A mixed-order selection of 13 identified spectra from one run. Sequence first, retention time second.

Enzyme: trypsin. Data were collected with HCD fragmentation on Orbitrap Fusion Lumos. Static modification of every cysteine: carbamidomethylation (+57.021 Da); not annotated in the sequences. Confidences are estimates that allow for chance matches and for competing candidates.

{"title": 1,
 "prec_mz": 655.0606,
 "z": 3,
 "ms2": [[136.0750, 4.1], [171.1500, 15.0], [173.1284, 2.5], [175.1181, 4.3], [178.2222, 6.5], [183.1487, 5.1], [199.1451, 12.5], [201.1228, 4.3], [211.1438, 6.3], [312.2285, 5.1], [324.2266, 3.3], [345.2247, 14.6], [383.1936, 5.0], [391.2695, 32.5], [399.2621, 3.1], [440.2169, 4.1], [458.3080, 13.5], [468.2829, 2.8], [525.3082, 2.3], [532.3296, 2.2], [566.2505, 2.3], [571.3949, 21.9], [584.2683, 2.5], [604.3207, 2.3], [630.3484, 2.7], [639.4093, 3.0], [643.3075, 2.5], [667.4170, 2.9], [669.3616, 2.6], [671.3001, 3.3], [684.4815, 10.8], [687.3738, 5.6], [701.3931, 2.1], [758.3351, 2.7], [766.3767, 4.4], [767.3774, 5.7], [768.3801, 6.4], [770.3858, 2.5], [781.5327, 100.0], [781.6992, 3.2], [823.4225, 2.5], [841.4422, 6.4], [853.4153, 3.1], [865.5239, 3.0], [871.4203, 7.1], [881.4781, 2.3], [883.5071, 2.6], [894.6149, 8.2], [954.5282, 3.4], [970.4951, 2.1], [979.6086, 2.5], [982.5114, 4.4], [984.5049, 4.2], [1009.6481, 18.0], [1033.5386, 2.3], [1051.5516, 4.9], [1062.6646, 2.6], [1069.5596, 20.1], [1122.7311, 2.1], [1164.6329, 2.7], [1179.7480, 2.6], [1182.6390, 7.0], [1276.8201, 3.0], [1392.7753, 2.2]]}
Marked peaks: y(1) (175.1181), y(3) (345.2247), y(4) (458.3080), y(5) (571.3949), y(6) (684.4815), y(7) (781.5327), y(7)^2 (391.2695), y(8) (894.6149), y(9) (1009.6481), y(10) (1122.7311), y(11) (1179.7480), y(12) (1276.8201), y(13)^2 (667.4170), b(2) (199.1451), b(3) (312.2285), b(4) (399.2621), b(7) (630.3484), b(8) (687.3738), b(10) (841.4422), b(11) (954.5282), b(12) (1069.5596), b(13) (1182.6390), b(15) (1392.7753), b(5)-18 (468.2829), b(6)-18 (525.3082), b(8)-18 (669.3616), b(10)-18 (823.4225), b(12)-18 (1051.5516), b(13)-18 (1164.6329), a(2) (171.1500), int LS-28 (173.1284), int LP-28 (183.1487), int LS (201.1228), int LP (211.1438), int LPL (324.2266), int PGLD (383.1936)
Sequences that fit: {"VVLSSGSGPGLDLPLILGLR": "near certain"}
Elution time: 99.0 minutes

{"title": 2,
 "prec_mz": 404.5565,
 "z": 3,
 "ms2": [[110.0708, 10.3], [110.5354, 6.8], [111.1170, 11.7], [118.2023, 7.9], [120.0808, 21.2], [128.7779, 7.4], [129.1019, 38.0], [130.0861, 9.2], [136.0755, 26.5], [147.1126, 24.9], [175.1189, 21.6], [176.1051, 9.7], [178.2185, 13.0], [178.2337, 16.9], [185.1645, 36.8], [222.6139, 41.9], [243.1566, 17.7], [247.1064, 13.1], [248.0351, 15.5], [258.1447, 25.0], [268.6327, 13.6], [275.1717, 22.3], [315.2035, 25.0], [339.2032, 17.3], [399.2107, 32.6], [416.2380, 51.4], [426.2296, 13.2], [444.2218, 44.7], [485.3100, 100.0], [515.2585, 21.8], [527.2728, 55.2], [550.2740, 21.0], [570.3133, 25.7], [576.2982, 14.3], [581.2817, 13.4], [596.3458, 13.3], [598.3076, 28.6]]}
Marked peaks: y(1) (147.1126), y(2) (275.1717), y(4) (485.3100), y(4)^2 (243.1566), b(4) (399.2107), b(5) (527.2728), b(6) (598.3076), y(1)-18 (129.1019), y(1)-17 (130.0861), y(2)-17 (258.1447), y(5)-18 (596.3458), b(6)-17 (581.2817), a(6) (570.3133), int PLQ (339.2032)
Sequences that fit: {"RQGGQAEPLQK": "near certain"}
Elution time: 18.8 minutes

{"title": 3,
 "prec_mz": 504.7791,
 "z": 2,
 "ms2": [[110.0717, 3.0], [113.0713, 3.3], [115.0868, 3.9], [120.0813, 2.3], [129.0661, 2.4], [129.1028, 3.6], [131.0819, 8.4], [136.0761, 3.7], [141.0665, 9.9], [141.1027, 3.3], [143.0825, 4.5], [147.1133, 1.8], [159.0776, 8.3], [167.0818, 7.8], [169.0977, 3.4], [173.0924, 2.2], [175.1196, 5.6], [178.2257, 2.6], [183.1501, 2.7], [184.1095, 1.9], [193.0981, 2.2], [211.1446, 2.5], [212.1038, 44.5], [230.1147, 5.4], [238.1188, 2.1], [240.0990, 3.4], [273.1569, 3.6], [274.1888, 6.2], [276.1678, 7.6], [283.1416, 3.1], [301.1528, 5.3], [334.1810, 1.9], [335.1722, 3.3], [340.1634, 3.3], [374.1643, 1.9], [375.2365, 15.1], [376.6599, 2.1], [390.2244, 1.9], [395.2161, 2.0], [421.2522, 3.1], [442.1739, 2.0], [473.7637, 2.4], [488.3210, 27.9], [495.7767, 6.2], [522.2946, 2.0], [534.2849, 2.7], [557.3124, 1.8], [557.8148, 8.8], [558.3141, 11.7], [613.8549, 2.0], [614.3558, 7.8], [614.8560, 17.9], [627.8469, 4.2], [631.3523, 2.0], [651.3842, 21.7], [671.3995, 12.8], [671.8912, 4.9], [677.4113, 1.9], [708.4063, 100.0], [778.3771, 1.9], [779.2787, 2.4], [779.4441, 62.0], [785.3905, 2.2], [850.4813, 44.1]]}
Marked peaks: y(1) (175.1196), y(2) (276.1678), y(3) (375.2365), y(4) (488.3210), y(5) (651.3842), y(6) (708.4063), y(7) (779.4441), y(7)^2 (390.2244), y(8) (850.4813), b(2) (159.0776), b(3) (230.1147), b(4) (301.1528), b(2)-18 (141.0665), b(3)-18 (212.1038), b(4)-18 (283.1416), b(5)-18 (340.1634), a(2) (131.0819), a(4) (273.1569), p-18^2 (495.7767), int AA-28 (115.0868), int AG (129.0661), int AA (143.0825), int TA (173.0924), Imm-Y (136.0761)
Sequences that fit: {"GTAAGYLVTR": "near certain"}
Elution time: 41.7 minutes

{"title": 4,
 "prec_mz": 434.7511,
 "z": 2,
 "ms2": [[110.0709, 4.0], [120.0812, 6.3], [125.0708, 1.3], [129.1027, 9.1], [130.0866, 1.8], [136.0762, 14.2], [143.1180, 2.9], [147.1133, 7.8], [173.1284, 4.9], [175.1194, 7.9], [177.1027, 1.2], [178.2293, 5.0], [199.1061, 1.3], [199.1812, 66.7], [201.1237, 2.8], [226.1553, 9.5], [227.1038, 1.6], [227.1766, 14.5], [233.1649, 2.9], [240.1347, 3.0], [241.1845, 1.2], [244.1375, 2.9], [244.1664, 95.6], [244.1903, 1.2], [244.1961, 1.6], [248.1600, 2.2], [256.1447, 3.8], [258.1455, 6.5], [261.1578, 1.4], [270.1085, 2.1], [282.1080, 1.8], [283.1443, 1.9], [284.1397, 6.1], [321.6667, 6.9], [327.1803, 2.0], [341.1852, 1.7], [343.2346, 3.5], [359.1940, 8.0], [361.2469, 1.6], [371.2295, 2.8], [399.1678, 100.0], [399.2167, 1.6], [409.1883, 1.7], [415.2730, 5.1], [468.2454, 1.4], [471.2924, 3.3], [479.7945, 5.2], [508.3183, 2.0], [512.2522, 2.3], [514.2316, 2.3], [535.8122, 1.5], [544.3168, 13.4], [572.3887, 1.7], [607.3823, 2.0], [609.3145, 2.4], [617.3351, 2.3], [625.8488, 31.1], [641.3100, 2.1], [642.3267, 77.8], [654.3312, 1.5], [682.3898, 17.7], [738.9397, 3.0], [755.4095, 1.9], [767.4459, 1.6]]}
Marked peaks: y(1) (147.1133), y(2) (244.1664), y(3) (359.1940), y(5) (642.3267), y(5)^2 (321.6667), y(6) (755.4095), b(2) (227.1766), y(1)-18 (129.1027), y(1)-17 (130.0866), y(2)-18 (226.1553), y(3)-18 (341.1852), a(2) (199.1812), int PW-28 (256.1447), int PW (284.1397), int PWD (399.1678), int LPWD (512.2522)
Sequences that fit: {"LLPWDPK": "very likely"}
Elution time: 62.9 minutes

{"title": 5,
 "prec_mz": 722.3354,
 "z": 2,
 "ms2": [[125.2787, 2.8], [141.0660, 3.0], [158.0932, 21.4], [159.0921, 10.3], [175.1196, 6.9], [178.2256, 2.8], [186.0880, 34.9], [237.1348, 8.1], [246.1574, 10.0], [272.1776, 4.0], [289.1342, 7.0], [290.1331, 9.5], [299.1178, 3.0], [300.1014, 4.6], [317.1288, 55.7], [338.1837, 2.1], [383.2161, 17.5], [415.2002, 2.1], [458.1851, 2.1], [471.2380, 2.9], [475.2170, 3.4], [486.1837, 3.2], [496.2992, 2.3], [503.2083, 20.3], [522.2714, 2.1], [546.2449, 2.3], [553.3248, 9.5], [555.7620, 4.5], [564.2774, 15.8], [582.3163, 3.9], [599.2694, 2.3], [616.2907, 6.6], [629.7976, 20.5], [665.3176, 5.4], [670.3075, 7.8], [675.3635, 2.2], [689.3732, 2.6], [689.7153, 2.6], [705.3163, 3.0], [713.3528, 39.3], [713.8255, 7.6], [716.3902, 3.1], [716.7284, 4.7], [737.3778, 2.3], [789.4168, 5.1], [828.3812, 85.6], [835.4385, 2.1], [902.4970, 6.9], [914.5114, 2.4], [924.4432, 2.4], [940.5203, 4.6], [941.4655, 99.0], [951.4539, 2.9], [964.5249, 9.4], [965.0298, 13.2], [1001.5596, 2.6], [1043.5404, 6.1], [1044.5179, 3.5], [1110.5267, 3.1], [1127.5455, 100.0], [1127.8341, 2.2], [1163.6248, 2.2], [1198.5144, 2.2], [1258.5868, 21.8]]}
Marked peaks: y(1) (175.1196), y(2) (246.1574), y(3) (383.2161), y(4) (496.2992), y(5) (553.3248), y(6) (713.3528), y(7) (828.3812), y(8) (941.4655), y(8)^2 (471.2380), y(9) (1127.5455), y(9)^2 (564.2774), y(10) (1258.5868), y(10)^2 (629.7976), y(11)^2 (665.3176), b(2) (186.0880), b(3) (317.1288), b(4) (503.2083), b(5) (616.2907), b(10) (1198.5144), y(8)-17 (924.4432), y(9)-17 (1110.5267), y(9)-17^2 (555.7620), b(3)-18 (299.1178), b(3)-17 (300.1014), b(4)-17 (486.1837), b(5)-17 (599.2694), a(2) (158.0932), a(3) (289.1342), a(4) (475.2170), p-17^2 (713.8255), int WID (415.2002), Imm-W (159.0921)
Sequences that fit: {"NAMWIDCGIHAR": "near certain"}
Elution time: 55.8 minutes

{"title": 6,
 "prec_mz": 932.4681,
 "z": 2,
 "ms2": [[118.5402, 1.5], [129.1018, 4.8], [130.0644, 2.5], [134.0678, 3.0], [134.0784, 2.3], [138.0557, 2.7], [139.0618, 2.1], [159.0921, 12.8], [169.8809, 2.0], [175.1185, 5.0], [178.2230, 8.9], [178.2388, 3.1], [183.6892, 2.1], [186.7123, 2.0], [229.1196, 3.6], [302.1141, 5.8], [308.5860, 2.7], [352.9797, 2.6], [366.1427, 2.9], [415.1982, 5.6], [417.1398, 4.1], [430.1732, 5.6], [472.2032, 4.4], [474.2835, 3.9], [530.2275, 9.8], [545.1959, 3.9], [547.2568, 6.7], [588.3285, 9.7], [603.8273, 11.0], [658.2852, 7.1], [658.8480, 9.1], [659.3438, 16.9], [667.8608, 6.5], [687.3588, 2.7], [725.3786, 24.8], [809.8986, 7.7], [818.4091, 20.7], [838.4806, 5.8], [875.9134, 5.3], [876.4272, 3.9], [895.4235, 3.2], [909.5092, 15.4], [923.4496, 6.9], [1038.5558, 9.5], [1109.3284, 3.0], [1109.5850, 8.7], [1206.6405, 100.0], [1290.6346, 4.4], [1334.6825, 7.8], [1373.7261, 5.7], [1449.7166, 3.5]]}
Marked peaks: y(1) (175.1185), y(3) (474.2835), y(4) (588.3285), y(5) (725.3786), y(6) (838.4806), y(7) (909.5092), y(8) (1038.5558), y(9) (1109.5850), y(10) (1206.6405), y(10)^2 (603.8273), y(11) (1334.6825), y(11)^2 (667.8608), y(12) (1449.7166), y(13)^2 (818.4091), y(14)^2 (875.9134), b(2) (229.1196), b(3) (415.1982), b(4) (530.2275), b(5) (658.2852), y(11)-18^2 (658.8480), y(11)-17^2 (659.3438), y(13)-17^2 (809.8986), p-18^2 (923.4496), int DW (302.1141), int DWD (417.1398), int WDQ (430.1732), Imm-W (159.0921)
Sequences that fit: {"IDWDQPAEAIHNWIR": "near certain"}
Elution time: 86.8 minutes

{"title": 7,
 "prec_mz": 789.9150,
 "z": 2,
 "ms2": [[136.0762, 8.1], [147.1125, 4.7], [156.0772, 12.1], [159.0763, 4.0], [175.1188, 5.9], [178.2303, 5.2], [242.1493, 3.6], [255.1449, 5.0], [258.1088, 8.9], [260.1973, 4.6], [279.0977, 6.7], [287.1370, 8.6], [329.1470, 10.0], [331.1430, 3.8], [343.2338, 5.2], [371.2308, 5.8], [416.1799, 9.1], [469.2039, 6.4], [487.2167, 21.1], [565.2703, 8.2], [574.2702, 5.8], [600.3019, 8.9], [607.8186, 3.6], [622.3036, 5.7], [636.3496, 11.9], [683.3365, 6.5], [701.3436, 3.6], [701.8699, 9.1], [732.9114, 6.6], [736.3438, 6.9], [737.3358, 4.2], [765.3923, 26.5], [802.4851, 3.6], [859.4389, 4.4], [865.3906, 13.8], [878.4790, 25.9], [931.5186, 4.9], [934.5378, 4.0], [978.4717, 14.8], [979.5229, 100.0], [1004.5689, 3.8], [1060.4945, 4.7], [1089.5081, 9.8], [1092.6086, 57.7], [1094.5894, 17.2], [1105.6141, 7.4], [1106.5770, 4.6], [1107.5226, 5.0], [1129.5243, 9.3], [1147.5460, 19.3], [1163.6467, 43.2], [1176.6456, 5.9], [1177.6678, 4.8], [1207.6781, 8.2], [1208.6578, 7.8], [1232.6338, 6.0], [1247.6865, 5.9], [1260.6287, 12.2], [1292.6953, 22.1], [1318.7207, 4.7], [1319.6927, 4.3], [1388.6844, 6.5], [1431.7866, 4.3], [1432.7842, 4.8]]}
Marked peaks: y(1) (175.1188), y(5) (636.3496), y(6) (765.3923), y(7) (878.4790), y(8) (979.5229), y(9) (1092.6086), y(10) (1163.6467), y(11) (1292.6953), b(2) (159.0763), b(3) (287.1370), b(4) (416.1799), b(5) (487.2167), b(6) (600.3019), b(7) (701.3436), y(12)-18^2 (701.8699), b(5)-18 (469.2039), b(7)-18 (683.3365), int QE (258.1088), int AQE (329.1470)
Sequences that fit: {"SAQEAITLENSFIR": "near certain"}
Elution time: 74.3 minutes

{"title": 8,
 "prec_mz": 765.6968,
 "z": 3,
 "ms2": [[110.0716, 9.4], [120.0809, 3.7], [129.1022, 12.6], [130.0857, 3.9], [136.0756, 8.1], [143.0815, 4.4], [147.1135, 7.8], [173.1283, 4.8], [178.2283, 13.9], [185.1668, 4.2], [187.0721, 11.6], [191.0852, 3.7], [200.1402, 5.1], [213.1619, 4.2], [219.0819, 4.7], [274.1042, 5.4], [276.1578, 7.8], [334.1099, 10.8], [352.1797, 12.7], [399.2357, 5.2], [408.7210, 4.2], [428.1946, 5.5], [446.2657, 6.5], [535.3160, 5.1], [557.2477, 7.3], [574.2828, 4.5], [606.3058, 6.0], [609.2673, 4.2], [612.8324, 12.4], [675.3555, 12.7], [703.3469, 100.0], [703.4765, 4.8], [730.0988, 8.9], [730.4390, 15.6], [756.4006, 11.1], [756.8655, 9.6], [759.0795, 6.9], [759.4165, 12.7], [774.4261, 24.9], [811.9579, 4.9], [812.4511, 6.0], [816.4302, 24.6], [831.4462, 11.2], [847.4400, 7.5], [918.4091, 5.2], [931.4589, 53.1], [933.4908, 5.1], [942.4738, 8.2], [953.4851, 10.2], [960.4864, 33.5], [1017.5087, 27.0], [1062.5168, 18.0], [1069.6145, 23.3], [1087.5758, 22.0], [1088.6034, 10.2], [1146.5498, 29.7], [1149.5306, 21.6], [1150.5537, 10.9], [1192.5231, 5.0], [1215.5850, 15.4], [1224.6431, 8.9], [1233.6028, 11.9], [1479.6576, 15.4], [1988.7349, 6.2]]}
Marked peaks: y(1) (147.1135), y(2) (276.1578), y(4) (446.2657), y(5) (606.3058), y(6) (703.3469), y(6)^2 (352.1797), y(7) (816.4302), y(7)^2 (408.7210), y(8) (931.4589), y(9) (1062.5168), y(10) (1149.5306), b(3) (399.2357), b(5) (675.3555), b(6) (774.4261), b(7) (831.4462), b(8) (960.4864), b(9) (1017.5087), b(10) (1146.5498), b(11) (1233.6028), b(13) (1479.6576), y(1)-18 (129.1022), y(1)-17 (130.0857), b(6)-18 (756.4006), b(8)-18 (942.4738), b(11)-18 (1215.5850), int GE (187.0721), int SM-28 (191.0852), int SM (219.0819), int GES (274.1042), int SMD (334.1099), int PCGLE (557.2477), Imm-F (120.0809)
Sequences that fit: {"ELRFEVGEGESMDLPCGLEK": "near certain"}
Elution time: 76.2 minutes

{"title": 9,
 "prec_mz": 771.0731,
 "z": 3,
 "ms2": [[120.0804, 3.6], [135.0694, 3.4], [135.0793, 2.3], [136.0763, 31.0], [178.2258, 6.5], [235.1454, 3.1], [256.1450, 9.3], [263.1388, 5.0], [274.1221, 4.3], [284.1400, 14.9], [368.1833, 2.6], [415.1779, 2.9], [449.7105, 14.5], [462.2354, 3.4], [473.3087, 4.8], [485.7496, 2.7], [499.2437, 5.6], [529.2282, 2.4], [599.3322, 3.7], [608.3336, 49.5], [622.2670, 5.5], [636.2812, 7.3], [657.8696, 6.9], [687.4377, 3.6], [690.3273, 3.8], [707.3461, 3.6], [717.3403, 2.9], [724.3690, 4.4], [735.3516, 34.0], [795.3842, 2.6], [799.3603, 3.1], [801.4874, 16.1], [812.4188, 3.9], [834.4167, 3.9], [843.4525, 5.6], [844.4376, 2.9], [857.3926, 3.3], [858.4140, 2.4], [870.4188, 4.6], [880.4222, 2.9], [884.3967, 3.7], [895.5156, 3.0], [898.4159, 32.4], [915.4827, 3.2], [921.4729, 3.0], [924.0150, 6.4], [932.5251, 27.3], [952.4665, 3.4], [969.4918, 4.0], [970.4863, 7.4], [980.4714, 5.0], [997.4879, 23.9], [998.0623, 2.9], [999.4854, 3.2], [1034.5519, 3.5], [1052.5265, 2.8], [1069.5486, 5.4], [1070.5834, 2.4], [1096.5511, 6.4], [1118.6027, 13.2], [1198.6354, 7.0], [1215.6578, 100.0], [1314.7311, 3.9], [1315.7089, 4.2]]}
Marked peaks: y(4) (473.3087), y(6) (687.4377), y(7) (801.4874), y(8) (932.5251), y(9) (1118.6027), y(10) (1215.6578), y(10)^2 (608.3336), y(11) (1314.7311), y(11)^2 (657.8696), b(2) (274.1221), b(5) (636.2812), b(6) (735.3516), b(7) (898.4159), b(8) (997.4879), b(9) (1096.5511), y(10)-17 (1198.6354), y(10)-18^2 (599.3322), b(6)-18 (717.3403), a(7) (870.4188), a(8) (969.4918), int VY-28 (235.1454), int PW-28 (256.1450), int VY (263.1388), int PW (284.1400), int PWM (415.1779), int SFQV (462.2354), Imm-F (120.0804), Imm-Y (136.0763)
Sequences that fit: {"LCSFQVYVVPWMNTINLVK": "near certain"}
Elution time: 100.2 minutes

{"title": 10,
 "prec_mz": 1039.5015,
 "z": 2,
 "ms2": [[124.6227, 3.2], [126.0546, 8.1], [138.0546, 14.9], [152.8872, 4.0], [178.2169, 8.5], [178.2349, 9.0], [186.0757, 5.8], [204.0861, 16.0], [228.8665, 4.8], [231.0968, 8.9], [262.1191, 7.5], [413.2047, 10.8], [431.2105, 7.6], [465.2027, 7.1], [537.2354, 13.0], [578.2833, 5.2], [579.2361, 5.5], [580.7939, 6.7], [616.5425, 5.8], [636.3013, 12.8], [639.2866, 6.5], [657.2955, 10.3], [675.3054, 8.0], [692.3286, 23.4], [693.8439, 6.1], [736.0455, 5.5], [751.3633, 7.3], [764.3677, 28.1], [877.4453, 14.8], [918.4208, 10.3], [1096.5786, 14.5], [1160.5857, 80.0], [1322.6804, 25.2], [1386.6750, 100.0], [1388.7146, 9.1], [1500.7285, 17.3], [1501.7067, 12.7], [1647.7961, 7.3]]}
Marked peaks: y(4) (537.2354), y(5) (636.3013), y(6) (764.3677), y(7) (877.4453), y(9) (1160.5857), y(9)^2 (580.7939), y(11) (1386.6750), y(11)^2 (693.8439), y(12) (1500.7285), y(13) (1647.7961), b(4) (431.2105), b(5) (578.2833), b(6) (692.3286), b(8) (918.4208), y(9)-64 (1096.5786), y(11)-64 (1322.6804), b(4)-18 (413.2047), b(6)-17 (675.3054), int TE (231.0968), int FN (262.1191), int STEF (465.2027)
Sequences that fit: {"LSTEFNPEPWIQVDM(ox)QK": "near certain"}
Elution time: 79.4 minutes

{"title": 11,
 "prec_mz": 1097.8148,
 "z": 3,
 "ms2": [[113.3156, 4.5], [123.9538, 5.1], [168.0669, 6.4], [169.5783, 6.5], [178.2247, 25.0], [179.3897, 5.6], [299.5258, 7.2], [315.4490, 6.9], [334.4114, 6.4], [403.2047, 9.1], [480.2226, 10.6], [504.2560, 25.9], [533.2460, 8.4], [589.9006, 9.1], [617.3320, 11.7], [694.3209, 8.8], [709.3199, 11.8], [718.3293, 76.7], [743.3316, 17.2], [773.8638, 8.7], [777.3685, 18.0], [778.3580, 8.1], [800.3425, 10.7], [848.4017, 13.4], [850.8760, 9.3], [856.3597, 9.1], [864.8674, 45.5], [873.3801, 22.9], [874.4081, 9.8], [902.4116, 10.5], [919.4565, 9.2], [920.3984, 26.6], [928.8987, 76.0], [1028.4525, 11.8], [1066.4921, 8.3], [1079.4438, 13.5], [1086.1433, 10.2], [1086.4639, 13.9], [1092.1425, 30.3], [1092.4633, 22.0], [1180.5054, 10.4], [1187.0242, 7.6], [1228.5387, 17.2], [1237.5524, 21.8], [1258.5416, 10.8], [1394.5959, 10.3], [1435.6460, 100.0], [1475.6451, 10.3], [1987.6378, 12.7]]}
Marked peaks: y(4) (403.2047), y(5) (504.2560), y(6) (617.3320), y(7) (777.3685), y(8) (848.4017), y(9) (919.4565), y(11) (1180.5054), y(12) (1237.5524), y(14) (1435.6460), y(14)^2 (718.3293), b(5) (480.2226), b(7) (694.3209), b(9) (902.4116), b(10)^2 (533.2460), b(11) (1228.5387), b(13)^2 (743.3316), b(14)^2 (800.3425), b(15)^2 (864.8674), b(16)^2 (928.8987), b(25)^2 (1394.5959), y(14)-18^2 (709.3199), b(15)-17^2 (856.3597), b(16)-17^2 (920.3984), p-17^3 (1092.1425)
Sequences that fit: {"AAEAHVDAHYYEQNEQPTGTCAACITGGNR": "near certain"}
Elution time: 45.3 minutes

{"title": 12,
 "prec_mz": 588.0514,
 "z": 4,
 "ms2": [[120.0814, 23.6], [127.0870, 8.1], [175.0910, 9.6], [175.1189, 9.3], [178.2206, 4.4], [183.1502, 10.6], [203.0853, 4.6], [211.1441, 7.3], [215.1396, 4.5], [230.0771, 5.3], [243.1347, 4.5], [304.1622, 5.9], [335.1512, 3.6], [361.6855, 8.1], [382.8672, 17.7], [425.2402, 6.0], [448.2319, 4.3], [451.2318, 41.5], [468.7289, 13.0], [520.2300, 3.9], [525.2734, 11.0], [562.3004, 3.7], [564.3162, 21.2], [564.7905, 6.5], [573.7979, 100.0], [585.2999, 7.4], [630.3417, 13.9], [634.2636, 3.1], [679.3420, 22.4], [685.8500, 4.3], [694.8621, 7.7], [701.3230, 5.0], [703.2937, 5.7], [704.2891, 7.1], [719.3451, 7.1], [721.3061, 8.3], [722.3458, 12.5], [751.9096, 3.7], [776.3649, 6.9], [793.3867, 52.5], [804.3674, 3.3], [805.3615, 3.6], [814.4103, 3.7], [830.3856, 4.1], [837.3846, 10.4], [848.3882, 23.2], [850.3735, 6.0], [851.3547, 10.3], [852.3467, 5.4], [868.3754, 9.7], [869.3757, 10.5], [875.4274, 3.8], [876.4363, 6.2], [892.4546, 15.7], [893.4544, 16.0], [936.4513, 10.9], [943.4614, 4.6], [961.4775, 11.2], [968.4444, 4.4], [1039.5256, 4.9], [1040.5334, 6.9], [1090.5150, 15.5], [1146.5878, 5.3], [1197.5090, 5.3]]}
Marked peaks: y(1) (175.1189), y(2) (335.1512), y(3) (448.2319), y(4) (585.2999), y(5) (722.3458), y(5)^2 (361.6855), y(6) (837.3846), y(7) (936.4513), y(7)^2 (468.7289), y(8)^2 (525.2734), y(9) (1146.5878), y(9)^2 (573.7979), y(9)^3 (382.8672), y(10)^2 (630.3417), y(11)^2 (694.8621), b(6) (719.3451), b(7) (848.3882), b(8) (961.4775), b(9) (1090.5150), y(9)-18^2 (564.7905), y(11)-18^2 (685.8500), b(7)-18 (830.3856), b(8)-18 (943.4614), int IP-28 (183.1502), int IP (211.1441), int TL (215.1396), int EI (243.1347), int PIVD (425.2402), int PIVDH (562.3004), int PETLME (701.3230), Imm-F (120.0814)
Sequences that fit: {"FPETLMEIEIPIVDHHICR": "near certain"}
Elution time: 87.4 minutes

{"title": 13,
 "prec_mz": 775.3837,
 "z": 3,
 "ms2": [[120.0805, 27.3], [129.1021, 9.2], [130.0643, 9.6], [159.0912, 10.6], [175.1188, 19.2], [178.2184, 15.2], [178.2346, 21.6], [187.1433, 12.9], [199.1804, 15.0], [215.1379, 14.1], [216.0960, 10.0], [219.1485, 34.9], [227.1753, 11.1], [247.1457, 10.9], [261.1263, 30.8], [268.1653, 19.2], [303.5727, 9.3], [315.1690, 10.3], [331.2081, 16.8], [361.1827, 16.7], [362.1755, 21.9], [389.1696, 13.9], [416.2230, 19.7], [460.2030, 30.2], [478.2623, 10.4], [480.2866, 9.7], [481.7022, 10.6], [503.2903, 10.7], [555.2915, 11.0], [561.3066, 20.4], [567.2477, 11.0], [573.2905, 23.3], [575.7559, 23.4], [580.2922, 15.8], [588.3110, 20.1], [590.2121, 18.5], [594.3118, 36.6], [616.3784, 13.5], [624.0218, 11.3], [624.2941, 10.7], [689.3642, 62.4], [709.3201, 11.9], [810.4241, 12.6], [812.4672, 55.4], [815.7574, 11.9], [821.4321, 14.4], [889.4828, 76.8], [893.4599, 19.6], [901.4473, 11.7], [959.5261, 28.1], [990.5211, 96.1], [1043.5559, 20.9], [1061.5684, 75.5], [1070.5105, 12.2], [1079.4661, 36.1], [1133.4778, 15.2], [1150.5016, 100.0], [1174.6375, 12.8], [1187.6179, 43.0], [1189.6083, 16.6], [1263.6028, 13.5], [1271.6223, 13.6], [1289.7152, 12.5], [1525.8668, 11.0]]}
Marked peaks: y(1) (175.1188), y(3) (331.2081), y(5) (588.3110), y(6) (689.3642), y(8) (889.4828), y(9) (990.5211), y(10) (1061.5684), y(11) (1174.6375), b(2) (247.1457), b(5) (561.3066), b(9) (1079.4661), b(10) (1150.5016), b(11) (1263.6028), y(10)-18 (1043.5559), b(10)-17 (1133.4778), a(2) (219.1485), int TI-28 (187.1433), int TI (215.1379), int VTN (315.1690), Imm-F (120.0805), Imm-W (159.0912)
Sequences that fit: {"FVTNVCDWGALATISTQEGVR": "near certain"}
Elution time: 86.0 minutes